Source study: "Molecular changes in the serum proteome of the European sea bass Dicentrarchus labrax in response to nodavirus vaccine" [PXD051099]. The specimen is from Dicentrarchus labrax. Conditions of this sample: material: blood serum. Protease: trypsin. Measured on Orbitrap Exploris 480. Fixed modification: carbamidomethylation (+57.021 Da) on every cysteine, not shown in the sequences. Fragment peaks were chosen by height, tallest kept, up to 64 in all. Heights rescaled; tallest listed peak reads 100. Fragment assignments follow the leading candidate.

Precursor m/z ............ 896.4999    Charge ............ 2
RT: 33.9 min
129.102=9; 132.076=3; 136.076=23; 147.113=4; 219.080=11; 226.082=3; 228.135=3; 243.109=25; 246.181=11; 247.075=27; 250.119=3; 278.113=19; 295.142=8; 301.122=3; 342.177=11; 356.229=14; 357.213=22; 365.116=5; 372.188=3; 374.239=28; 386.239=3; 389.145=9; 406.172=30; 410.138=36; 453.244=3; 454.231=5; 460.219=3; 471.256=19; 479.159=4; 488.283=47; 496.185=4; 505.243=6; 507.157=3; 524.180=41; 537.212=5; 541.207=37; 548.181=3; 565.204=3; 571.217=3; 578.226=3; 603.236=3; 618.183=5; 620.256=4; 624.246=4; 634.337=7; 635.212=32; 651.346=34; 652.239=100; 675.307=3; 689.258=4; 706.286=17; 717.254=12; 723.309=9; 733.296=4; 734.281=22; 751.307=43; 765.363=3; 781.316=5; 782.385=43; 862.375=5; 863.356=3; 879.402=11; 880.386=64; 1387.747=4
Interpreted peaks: 147.113 = y1, 386.239 = y4, 1387.747 = y12, 129.102 = y1-H2O, 136.076 = imm(Y)
Match: LYKYNCVIRPVPAAK (confidence 0.60)
Precursor neutral mass: 1790.985 Da